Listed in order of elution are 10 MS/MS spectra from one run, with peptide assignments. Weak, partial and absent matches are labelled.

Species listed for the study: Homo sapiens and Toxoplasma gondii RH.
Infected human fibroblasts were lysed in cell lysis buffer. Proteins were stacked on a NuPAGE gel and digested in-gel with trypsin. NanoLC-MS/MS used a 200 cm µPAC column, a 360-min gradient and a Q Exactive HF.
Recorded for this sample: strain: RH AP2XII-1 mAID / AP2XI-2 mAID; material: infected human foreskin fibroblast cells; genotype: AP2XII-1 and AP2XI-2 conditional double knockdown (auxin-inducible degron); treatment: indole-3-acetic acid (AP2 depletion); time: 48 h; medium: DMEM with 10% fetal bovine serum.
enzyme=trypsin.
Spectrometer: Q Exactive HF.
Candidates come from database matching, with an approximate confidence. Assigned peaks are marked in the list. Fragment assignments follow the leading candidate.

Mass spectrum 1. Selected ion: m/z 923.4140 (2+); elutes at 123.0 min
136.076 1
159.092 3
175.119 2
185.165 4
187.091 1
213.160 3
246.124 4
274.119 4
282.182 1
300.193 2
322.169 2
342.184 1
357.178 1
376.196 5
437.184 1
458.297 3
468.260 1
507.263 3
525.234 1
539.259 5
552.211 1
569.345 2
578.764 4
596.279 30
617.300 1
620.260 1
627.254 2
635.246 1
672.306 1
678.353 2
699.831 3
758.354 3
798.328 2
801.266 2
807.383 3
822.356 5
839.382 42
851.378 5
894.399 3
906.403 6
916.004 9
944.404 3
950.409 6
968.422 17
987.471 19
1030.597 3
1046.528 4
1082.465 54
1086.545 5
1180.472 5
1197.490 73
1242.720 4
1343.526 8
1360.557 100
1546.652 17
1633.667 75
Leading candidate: no reliable match
Observed mass: 1844.813 Da

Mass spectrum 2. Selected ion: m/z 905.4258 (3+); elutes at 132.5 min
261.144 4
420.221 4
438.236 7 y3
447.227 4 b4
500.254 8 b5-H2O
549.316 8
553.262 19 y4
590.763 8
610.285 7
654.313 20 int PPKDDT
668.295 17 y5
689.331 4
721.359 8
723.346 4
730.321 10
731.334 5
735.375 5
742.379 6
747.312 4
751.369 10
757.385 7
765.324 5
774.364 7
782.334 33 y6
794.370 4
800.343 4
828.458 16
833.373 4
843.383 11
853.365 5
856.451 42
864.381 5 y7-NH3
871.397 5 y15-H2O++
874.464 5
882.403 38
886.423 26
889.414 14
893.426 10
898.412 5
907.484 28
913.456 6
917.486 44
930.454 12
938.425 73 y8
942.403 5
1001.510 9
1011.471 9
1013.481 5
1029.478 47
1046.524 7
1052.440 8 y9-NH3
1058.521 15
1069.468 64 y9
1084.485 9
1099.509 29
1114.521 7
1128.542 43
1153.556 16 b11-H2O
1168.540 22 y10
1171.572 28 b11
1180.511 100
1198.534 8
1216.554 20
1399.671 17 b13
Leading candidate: VIM[Oxidation]SAPPKDDTPMFVMGVNN[Deamidated]DQYK
Estimated confidence: fairly high
Explained intensity: 33%; Bonds covered: 10 of 23; Observed mass: 2713.256 Da

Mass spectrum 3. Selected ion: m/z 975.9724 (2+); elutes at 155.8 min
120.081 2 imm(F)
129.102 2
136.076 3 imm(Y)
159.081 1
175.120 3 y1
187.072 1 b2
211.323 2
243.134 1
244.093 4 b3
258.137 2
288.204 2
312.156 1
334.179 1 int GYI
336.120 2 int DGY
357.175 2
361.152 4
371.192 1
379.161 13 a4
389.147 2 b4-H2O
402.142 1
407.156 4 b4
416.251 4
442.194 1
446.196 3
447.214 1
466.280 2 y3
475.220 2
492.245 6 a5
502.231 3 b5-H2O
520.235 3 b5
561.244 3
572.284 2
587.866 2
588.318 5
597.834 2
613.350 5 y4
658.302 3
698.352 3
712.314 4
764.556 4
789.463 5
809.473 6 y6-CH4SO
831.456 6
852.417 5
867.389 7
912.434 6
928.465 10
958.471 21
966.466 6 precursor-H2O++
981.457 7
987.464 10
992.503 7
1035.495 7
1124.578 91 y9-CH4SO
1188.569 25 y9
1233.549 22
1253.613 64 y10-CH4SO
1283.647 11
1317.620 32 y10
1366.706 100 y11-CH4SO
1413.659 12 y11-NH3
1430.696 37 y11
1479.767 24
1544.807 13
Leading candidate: ADGYILEGEELM[Oxidation]FYKR selected as M+1
Estimated confidence: high
Explained intensity: 66%; Bonds covered: 9 of 15; Observed mass: 1949.930 Da (M+1 peak)

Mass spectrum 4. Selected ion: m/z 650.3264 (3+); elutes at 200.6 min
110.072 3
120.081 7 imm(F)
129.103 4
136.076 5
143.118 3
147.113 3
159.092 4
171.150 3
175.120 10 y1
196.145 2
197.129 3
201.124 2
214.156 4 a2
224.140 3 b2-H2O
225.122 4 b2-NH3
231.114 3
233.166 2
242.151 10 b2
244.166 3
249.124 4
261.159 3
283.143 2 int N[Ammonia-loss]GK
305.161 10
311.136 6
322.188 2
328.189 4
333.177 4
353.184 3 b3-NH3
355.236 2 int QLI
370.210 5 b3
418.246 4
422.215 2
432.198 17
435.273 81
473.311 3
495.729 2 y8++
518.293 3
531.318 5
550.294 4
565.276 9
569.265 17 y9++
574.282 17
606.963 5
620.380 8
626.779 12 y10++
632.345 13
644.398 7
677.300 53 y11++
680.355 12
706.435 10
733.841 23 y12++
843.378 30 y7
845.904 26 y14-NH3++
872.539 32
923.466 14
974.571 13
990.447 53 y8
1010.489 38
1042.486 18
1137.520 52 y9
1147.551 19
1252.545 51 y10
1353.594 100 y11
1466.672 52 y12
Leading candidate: IQQLITDFFN[Ammonia-loss]GKEPC[Carbamidomethyl]R
Estimated confidence: medium
Observed mass: 1947.957 Da

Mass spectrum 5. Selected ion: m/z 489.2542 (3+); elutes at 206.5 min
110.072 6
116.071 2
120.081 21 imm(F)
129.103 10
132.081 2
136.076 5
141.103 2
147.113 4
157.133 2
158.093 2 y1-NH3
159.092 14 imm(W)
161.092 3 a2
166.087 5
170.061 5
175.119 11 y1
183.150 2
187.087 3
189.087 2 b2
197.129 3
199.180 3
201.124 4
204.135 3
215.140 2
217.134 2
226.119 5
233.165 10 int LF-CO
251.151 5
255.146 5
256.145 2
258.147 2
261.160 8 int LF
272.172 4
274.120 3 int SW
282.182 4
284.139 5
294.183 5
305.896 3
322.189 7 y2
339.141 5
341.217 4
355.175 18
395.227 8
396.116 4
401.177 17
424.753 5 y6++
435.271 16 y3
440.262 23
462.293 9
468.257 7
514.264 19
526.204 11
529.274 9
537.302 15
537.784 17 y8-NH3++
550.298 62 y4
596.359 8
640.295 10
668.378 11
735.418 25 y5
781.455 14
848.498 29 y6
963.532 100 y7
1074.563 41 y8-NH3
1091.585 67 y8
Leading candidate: TSWQDLK[Carbamidomethyl]DLFR
Estimated confidence: medium
Observed mass: 1464.741 Da

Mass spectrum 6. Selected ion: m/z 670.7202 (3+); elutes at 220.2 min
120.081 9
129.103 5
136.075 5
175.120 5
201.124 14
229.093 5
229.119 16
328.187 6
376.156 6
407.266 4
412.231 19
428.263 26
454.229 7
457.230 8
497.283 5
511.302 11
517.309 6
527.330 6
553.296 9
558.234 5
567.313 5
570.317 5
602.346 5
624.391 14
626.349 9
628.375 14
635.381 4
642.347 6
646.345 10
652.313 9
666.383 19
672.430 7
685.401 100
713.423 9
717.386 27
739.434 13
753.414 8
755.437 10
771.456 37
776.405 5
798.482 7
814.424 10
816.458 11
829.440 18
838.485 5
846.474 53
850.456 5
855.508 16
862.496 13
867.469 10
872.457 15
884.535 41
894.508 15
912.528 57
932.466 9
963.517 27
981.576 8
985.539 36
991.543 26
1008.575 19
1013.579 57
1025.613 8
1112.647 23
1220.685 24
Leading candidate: no reliable match
Observed mass: 2009.139 Da

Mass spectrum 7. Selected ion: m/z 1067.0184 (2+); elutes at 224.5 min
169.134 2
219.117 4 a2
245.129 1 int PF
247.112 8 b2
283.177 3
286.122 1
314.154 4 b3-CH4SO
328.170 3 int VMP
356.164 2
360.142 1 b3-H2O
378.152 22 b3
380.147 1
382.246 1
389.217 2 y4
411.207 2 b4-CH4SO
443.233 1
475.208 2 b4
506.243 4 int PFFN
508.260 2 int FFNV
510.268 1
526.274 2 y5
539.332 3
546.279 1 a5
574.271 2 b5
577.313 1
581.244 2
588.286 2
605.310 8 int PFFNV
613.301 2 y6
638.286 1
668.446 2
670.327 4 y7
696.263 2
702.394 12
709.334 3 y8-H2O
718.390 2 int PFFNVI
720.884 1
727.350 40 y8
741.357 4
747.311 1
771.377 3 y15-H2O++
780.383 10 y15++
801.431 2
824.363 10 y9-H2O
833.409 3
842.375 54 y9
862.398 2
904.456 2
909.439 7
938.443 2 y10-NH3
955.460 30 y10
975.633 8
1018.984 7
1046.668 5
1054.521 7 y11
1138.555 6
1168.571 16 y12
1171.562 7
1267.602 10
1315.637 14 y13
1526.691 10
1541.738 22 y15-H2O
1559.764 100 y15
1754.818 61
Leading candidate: M[Oxidation]VMPVPFFNVIN[Deamidated]GGSHAGNK
Estimated confidence: fairly high
Close rivals: MVM[Oxidation]PVPFFNVIN[Deamidated]GGSHAGNK (very low)
Explained intensity: 69%; Bonds covered: 14 of 19; Observed mass: 2132.022 Da

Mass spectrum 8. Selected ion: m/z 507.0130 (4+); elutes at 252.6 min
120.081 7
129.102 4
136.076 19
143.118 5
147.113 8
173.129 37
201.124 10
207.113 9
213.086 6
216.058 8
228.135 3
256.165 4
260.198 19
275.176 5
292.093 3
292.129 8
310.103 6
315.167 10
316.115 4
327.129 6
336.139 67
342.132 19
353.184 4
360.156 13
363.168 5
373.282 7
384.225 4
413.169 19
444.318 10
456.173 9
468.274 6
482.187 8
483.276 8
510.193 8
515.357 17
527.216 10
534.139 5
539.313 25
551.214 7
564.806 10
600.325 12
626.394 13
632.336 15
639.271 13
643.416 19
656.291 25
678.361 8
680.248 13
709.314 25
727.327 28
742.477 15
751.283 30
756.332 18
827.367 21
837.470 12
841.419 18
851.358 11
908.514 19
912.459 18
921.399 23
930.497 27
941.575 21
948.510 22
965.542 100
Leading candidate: unassigned
Observed mass: 2024.023 Da

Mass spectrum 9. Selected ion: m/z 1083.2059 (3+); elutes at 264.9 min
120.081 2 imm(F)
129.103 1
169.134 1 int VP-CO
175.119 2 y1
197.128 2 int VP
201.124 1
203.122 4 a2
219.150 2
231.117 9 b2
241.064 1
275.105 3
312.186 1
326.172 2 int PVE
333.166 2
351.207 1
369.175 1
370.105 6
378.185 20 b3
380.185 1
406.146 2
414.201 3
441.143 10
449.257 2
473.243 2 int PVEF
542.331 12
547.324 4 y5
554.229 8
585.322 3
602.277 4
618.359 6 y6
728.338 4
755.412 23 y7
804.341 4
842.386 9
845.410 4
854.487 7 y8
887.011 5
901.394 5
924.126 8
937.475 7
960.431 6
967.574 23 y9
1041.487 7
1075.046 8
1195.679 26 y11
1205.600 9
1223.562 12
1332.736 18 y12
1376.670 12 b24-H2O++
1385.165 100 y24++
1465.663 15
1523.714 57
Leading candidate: MVFVPVEFEKDDDTNFHIDLVHAASTLR selected as M+2
Estimated confidence: fairly high
Explained intensity: 54%; Bonds covered: 11 of 27; Observed mass: 3246.596 Da (M+2 peak)

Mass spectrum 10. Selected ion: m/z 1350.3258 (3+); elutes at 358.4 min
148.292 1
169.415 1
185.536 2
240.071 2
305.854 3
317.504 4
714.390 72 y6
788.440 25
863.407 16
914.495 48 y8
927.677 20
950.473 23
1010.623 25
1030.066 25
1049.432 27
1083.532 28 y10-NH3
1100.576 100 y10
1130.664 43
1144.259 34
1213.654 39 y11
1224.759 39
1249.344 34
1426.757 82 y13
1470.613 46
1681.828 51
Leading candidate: KAAAGPGGLGGGFM[Oxidation]QQDAEEC[Carbamidomethyl]LSC[Carbamidomethyl]LVNVLGESLPISQNR selected as M+2
Estimated confidence: low
Close rivals: KAAAGP[Oxidation]GGLGGGFMQQDAEEC[Carbamidomethyl]LSC[Carbamidomethyl]LVNVLGESLPISQNR selected as M+2 (very low)
Observed mass: 4047.956 Da (M+2 peak)